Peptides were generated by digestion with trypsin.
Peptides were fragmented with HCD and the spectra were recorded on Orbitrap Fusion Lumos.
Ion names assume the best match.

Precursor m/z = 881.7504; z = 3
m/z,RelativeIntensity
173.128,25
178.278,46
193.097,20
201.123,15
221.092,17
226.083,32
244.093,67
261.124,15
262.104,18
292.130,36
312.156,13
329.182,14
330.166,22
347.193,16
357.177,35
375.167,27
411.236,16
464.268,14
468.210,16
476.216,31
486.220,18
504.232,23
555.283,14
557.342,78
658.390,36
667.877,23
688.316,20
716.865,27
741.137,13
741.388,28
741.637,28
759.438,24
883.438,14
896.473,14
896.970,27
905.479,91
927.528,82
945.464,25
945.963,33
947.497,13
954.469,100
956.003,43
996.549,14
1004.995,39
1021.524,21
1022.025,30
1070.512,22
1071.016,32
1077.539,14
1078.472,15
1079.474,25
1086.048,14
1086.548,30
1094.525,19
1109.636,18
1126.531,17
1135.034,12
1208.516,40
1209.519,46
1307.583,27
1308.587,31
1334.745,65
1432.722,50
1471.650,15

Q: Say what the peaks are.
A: y5 (557.342) | y6 (658.390) | y7 (759.438) | y9 (927.528) | y9^2+ (464.268) | y10 (1094.525) | y13 (1432.722) | y13^2+ (716.865) | y17^2+ (954.469) | y18^2+ (1004.995) | y19^2+ (1070.512) | y20^2+ (1135.034) | b3 (262.104) | b5 (504.232) | b12 (1308.587) | y10-H3PO4 (996.549) | y11-H3PO4 (1109.636) | y13-H3PO4 (1334.745) | y13-H3PO4^2+ (667.877) | y17-H3PO4^2+ (905.479) | y17-H2O^2+ (945.464) | y17-NH3^2+ (945.963) | y18-H3PO4^2+ (956.003) | y19-H3PO4^2+ (1021.524) | y20-H3PO4^2+ (1086.048) | y20-NH3^2+ (1126.531) | b3-H2O (244.093) | b4-H2O (357.177) | b5-H2O (486.220) | int SL-CO (173.128) | int SL (201.123) | int PY (261.124) | int SLE-H2O (312.156) | int SLE (330.166) | int PYN (375.167) | int PANK (411.236) | int TPYN (476.216) | y19-H3PO4^2+ 13C (1022.025) | y19^2+ 13C (1071.016) | y20-H3PO4^2+ 13C (1086.548)

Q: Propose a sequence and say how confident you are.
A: {"SSSLEMTPYNTPQLS[Phospho]PATTPANKK": 0.99}

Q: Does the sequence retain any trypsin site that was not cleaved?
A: missed=1; after K23.